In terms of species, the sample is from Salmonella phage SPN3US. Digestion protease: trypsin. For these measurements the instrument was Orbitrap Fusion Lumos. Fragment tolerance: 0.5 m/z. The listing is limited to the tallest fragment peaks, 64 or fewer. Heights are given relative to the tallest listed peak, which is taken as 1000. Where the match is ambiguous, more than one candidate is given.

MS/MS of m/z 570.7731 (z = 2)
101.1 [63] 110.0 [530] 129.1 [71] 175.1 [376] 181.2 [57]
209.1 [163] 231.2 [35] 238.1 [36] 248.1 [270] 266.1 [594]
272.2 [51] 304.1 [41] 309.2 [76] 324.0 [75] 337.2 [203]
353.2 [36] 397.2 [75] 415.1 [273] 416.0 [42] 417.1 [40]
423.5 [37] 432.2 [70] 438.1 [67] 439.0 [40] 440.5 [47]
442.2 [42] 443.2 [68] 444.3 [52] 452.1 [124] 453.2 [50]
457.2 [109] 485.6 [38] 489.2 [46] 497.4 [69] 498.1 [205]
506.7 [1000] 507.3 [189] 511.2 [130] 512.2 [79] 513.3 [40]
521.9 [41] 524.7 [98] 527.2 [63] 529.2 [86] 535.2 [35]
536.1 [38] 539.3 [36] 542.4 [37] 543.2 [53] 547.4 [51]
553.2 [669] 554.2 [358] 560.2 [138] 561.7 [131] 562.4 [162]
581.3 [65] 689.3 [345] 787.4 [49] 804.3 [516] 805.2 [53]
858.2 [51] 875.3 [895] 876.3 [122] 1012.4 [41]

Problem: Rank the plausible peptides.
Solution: GAHADEQKER (0.99)

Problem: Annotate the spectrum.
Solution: 175.1 is y(1) | 304.1 is y(2) | 432.2 is y(3) | 560.2 is y(4) | 689.3 is y(5) | 804.3 is y(6) | 875.3 is y(7) | 1012.4 is y(8) | 506.7 is y(8)^2+ | 129.1 is b(2) | 266.1 is b(3) | 337.2 is b(4) | 452.1 is b(5) | 581.3 is b(6) | 415.1 is y(3)-NH3 | 543.2 is y(4)-NH3 | 787.4 is y(6)-NH3 | 248.1 is b(3)-H2O | 101.1 is a(2) | 238.1 is a(3) | 561.7 is precursor-H2O^2+ | 110.0 is immonium H | 416.0 is y(3)-NH3 isotope | 453.2 is b(5) isotope | 805.2 is y(6) isotope | 876.3 is y(7) isotope

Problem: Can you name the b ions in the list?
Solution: b2, b3, b4, b5 and b6.

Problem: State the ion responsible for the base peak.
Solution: m/z 506.7 represents y(8)^2+, namely the last 8 residues (HADEQKER), charge 2+.

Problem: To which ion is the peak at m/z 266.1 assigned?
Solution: The ion b(3) accounts for m/z 266.1: the first 3 residues (GAH), charge 1+.

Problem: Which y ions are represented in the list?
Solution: y1, y2, y3, y4, y5, y6, y7 and y8.